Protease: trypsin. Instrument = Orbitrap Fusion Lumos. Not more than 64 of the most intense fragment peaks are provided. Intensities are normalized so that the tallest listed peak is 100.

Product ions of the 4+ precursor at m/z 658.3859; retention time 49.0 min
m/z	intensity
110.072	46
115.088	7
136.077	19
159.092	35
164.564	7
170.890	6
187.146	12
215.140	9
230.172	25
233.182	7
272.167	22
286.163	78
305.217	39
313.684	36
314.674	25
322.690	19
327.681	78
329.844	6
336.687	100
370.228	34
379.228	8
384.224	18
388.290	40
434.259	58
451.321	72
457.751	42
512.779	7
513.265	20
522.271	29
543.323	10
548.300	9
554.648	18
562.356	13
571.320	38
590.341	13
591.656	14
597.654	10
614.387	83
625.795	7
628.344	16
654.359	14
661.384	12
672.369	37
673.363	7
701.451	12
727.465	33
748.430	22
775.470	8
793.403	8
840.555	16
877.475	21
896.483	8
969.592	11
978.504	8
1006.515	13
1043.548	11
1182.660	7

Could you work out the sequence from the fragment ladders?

The 4+ precursor ion, m/z 658.3859, has neutral mass 2629.514 Da.

Reading the y ions from the C-terminus, with water plus a proton (19.018) as the start:
y1 451.321: +432.303 = K(+304.21)
y2 614.387: +163.066 = Y
y3 727.465: +113.078 = L/I
y4 840.555: +113.090 = L/I
y5 969.592: +129.037 = E
How far from the last y ion to MH+? 1660.93 = a gap of unknown composition

The b ladder begins at 1.007 (a proton) and is read from the N-terminus:
b1 434.259: +433.252 = E with the terminal +304.21
b2 571.320: +137.061 = H
b3 672.369: +101.049 = T
b? 1043.548: +371.179 = a gap of unknown composition

b 1043.548 plus y 969.592 differs from the neutral mass plus two protons by 618.39 = a gap that could be K(+304.21) + W

These steps get as far as [TMTpro]-EHT[371.179 Da][618.39 Da]ELLYK[TMTpro], leaving the gaps open. Read L as L or I.

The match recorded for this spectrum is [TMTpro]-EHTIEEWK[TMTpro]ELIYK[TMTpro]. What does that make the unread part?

The gap of 371.179 is IEE, calculated 371.169.
The gap of 618.39 is WK[TMTpro], calculated 618.381.
The peptide's calculated mass is 2629.494 Da.

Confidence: 0.99
Fragment ions: 451.321 (y1), 614.387 (y2), 727.465 (y3), 840.555 (y4), 969.592 (y5), 701.451 (y6^2), 434.259 (b1), 571.320 (b2), 286.163 (b2^2), 672.369 (b3), 336.687 (b3^2), 457.751 (b5^2), 1043.548 (b6), 522.271 (b6^2), 554.648 (b8^3), 597.654 (b9^3), 654.359 (b3-H2O), 327.681 (b3-H2O^2), 384.224 (b4-H2O^2), 896.483 (b5-H2O), 513.265 (b6-H2O^2), 543.323 (a2), 187.146 (internal TI-CO), 215.140 (internal TI), 562.356 (internal K[TMTpro]E), 748.430 (internal EWK[TMTpro]), 877.475 (internal EEWK[TMTpro]), 110.072 (immonium H), 136.077 (immonium Y), 159.092 (immonium W), 305.217 (intact tag)